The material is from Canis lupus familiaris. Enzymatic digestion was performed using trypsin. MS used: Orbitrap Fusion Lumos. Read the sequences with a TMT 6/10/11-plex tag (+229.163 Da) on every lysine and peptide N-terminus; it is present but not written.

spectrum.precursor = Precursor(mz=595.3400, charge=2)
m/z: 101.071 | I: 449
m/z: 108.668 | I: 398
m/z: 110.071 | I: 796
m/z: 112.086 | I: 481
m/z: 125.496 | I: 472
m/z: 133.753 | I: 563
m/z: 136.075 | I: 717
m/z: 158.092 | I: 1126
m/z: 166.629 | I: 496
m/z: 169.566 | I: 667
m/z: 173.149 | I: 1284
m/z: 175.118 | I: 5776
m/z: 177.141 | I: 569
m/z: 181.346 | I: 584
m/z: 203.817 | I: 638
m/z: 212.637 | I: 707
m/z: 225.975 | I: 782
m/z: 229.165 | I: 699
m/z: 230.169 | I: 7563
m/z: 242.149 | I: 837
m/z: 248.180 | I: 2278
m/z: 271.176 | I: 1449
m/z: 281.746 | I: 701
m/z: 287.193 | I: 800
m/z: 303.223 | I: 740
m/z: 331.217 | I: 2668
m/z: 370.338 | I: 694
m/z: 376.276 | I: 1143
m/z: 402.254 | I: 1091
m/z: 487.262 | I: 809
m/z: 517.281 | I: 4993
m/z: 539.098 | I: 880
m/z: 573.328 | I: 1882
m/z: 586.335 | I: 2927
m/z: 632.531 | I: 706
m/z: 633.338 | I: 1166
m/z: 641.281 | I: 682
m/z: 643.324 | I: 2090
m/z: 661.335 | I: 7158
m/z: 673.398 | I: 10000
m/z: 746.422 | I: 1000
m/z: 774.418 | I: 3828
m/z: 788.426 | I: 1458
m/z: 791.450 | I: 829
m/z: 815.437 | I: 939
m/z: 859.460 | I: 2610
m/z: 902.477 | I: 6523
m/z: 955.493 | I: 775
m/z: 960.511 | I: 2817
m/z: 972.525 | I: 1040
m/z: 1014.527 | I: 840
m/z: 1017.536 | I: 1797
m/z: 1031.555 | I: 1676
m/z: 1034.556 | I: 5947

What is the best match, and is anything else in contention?
TADGSLQIR, probability 99%

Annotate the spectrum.
- 175.118: y1 +R
- 673.398: y6
- 788.426: y7 +D
- 859.460: y8 +A
- 331.217: b1 +T
- 402.254: b2 +A
- 517.281: b3 +D
- 661.335: b5 +GS
- 774.418: b6 +L
- 902.477: b7 +Q
- 158.092: y1-NH3
- 271.176: y2-NH3
- 643.324: b5-H2O
- 303.223: a1
- 633.338: a5
- 746.422: a6
- 586.335: precursor-H2O²⁺
- 242.149: int LQ
- 101.071: Imm-Q
- 112.086: Imm-R-NH3
- 230.169: intact tag

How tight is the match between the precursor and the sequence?
The calculated value is m/z 595.3405, and the resulting error is -0.9 ppm.

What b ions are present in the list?
b1, b2, b3, b5, b6 and b7.

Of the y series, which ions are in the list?
y1, y6, y7 and y8.

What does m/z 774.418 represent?
m/z 774.418 represents b6, namely the first 6 residues (TADGSL), charge 1+.